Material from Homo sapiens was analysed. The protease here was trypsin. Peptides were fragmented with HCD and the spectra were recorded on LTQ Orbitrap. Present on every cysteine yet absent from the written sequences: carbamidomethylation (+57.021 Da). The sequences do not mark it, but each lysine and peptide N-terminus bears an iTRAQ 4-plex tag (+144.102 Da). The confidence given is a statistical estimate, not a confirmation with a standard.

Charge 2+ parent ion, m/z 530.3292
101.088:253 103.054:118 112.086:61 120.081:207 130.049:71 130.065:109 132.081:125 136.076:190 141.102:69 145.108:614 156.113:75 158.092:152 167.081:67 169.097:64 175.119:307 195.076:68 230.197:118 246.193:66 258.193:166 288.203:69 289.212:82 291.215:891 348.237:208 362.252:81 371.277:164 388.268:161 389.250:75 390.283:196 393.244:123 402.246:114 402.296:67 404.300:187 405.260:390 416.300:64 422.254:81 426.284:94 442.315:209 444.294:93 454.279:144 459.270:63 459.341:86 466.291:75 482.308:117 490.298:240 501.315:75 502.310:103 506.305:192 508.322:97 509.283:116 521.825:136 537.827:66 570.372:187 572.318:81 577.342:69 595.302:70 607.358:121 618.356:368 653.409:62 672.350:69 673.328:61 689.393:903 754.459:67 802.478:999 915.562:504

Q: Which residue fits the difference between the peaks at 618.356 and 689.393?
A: The difference is 71.037, which corresponds to alanine (A), residue mass 71.037.

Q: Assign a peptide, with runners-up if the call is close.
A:
1. LLAQTTLR: high

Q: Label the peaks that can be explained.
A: 175.119 y1; 288.203 y2; 389.250 y3; 490.298 y4; 618.356 y5; 689.393 y6; 802.478 y7; 258.193 b1; 371.277 b2; 442.315 b3; 570.372 b4; 158.092 y1-NH3; 653.409 b5-H2O; 754.459 b6-H2O; 230.197 a1; 521.825 prec-NH3^2; 112.086 Imm-R-NH3; 145.108 whole tag

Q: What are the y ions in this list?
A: y1, y2, y3, y4, y5, y6 and y7.

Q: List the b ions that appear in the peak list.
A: b1, b2, b3 and b4.

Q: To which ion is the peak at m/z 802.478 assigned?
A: Identity of m/z 802.478: y7 - the last 7 residues (LAQTTLR), charge 1+.